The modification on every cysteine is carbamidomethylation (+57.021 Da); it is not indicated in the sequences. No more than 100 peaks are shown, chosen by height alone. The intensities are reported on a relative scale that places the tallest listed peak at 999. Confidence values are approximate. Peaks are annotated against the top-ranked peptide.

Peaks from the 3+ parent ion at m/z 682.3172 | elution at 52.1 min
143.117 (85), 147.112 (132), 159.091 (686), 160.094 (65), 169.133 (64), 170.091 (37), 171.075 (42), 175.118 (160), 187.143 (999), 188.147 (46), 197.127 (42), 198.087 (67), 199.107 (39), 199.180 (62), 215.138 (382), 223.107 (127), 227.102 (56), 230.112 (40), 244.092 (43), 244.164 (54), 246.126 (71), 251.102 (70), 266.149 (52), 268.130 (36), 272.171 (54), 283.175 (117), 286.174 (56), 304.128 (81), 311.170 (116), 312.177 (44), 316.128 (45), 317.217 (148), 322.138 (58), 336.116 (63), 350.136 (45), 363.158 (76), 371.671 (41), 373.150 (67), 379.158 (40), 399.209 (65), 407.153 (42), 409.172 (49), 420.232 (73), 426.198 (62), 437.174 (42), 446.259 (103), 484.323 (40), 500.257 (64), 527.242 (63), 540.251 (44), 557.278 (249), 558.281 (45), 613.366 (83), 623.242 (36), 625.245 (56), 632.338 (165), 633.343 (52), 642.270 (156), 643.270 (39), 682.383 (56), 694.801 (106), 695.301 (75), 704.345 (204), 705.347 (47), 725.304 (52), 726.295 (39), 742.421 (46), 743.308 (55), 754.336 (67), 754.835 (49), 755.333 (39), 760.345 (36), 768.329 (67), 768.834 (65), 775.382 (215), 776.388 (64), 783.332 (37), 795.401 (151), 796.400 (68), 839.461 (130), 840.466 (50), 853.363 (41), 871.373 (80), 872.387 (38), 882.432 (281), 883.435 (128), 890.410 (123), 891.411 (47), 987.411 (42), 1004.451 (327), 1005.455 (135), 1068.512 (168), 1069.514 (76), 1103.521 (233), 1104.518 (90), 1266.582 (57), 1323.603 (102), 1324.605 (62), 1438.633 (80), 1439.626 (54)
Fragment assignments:
175.118 → y1+ +R
399.209 → y3+ +SH
500.257 → y4+ +T
557.278 → y5+ +G
704.345 → y6+ +F
775.382 → y7+ +A
890.410 → y8+ +D
1004.451 → y9+ +N
1103.521 → y10+ +V
1266.582 → y11+ +Y
1323.603 → y12+ +G
1438.633 → y13+ +D
215.138 → b2+ +TL
286.174 → b3+ +A
540.251 → y5-NH3+
871.373 → y16-H2O++
197.127 → b2-H2O+
187.143 → a2+
244.092 → internal-ADG
304.128 → internal-ASY-H2O
322.138 → internal-ASY
336.116 → internal-DGY
350.136 → internal-YAD
407.153 → internal-YADG
188.147 → a2+ iso1
558.281 → y5+ iso1
705.347 → y6+ iso1
776.388 → y7+ iso1
891.411 → y8+ iso1
1005.455 → y9+ iso1
1104.518 → y10+ iso1
1324.605 → y12+ iso1
1439.626 → y13+ iso1
Best candidate: TLASYADGYVNDAFGTSHR
Match probability: 99%
Elemental formula: C89H129N25O31; Calculated monoisotopic mass: 2043.9286 Da; Explained intensity: 44%; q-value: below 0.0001; From protein: Phosphoglycerate kinase (PTTT1_LOCUS21198, A0A8J9S5R0); Species: Phaeodactylum tricornutum; Order taken from the database: T1-L2, S4-A6, S17-H18

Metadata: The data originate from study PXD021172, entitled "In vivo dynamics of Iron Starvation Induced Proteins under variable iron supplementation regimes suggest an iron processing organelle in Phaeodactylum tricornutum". The sample was obtained from Phaeodactylum tricornutum. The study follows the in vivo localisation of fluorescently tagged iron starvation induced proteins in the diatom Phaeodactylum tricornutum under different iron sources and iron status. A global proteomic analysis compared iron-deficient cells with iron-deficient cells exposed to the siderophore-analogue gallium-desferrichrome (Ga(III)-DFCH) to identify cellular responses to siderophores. Conditions of this sample: material: cells. Proteolytic enzyme: trypsin. Instrument for these spectra: Q Exactive Plus.